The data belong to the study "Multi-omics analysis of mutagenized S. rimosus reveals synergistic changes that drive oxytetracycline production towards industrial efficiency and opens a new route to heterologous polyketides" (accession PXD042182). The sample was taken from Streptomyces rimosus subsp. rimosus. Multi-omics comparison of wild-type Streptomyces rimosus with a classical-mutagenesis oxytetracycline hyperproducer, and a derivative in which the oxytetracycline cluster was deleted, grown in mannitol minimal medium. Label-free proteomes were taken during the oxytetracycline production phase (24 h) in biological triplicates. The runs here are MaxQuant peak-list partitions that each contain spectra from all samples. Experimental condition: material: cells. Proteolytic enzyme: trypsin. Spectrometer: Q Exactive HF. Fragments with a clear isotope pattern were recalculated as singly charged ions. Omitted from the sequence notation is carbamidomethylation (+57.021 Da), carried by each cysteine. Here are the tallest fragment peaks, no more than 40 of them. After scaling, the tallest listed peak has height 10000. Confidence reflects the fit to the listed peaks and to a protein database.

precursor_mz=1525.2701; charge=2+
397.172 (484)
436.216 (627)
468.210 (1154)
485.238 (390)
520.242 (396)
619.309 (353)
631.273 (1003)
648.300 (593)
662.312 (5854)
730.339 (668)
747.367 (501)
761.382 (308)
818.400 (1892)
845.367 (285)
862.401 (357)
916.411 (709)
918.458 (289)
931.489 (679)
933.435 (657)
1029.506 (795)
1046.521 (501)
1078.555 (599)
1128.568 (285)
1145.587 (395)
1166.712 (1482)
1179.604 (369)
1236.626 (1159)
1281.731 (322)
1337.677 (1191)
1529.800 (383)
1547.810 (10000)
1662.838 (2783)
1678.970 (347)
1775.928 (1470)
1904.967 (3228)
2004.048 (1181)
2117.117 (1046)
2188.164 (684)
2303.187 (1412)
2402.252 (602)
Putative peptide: QVADAYVDALVELDPITGTFLGVPESSSR - 99%
PTMs: none
Matched intensity: 92%
Precursor neutral mass: 3048.526 Da
Labelled peaks: 397.172 b(4)-NH3, 436.216 y(4), 468.210 b(5)-NH3, 485.238 b(5), 631.273 b(6)-NH3, 648.300 b(6), 662.312 y(6), 730.339 b(7)-NH3, 747.367 b(7), 761.382 y(7), 818.400 y(8), 845.367 b(8)-NH3, 862.401 b(8), 916.411 b(9)-NH3, 931.489 y(9), 933.435 b(9), 1046.521 b(10), 1078.555 y(10), 1128.568 b(11)-NH3, 1145.587 b(11), 1179.604 y(11), 1236.626 y(12), 1337.677 y(13), 1529.800 y(15)-H2O, 1547.810 y(15), 1662.838 y(16), 1775.928 y(17), 1904.967 y(18), 2004.048 y(19), 2117.117 y(20), 2188.164 y(21), 2303.187 y(22), 2402.252 y(23)